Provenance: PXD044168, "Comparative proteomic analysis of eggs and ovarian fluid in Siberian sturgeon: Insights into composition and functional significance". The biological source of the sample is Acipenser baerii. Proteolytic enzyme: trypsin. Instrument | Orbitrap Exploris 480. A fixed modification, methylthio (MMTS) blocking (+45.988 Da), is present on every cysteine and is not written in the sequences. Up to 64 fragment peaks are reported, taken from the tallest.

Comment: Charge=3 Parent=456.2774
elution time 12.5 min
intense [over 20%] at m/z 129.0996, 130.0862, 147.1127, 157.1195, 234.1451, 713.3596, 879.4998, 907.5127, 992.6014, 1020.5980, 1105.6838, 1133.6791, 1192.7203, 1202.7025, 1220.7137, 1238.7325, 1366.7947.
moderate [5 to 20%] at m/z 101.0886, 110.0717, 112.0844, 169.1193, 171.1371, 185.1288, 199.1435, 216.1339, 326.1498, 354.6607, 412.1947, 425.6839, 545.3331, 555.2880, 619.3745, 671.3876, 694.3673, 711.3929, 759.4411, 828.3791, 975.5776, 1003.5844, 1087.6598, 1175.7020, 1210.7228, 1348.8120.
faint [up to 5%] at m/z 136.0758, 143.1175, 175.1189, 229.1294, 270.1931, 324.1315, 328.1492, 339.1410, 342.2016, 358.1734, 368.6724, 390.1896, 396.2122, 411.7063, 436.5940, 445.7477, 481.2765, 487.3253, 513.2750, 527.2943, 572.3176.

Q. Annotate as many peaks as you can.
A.
130.0862 → y1-NH3
147.1127 → y1
216.1339 → y2-H2O
234.1451 → y2
396.2122 → b7-NH3^2
445.7477 → b8-NH3^2
527.2943 → a5
555.2880 → b5
694.3673 → b6-NH3
711.3929 → b6
907.5127 → b8
992.6014 → a9
1020.5980 → b9
1105.6838 → a10
1133.6791 → b10
1192.7203 → y11-H2O
1202.7025 → b11-H2O
1210.7228 → y11
1220.7137 → b11

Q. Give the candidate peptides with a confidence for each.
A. RPATERPVLLSK [0.99]

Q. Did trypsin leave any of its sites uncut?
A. No site was missed.

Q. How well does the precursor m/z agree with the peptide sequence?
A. Using the theoretical m/z of 456.2770, one obtains an error of +0.8 ppm.

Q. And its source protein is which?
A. Hypoxia up-regulated protein 1 (EOD39_19957, A0A444UWP6, Acipenser ruthenus), residues 1050 to 1061.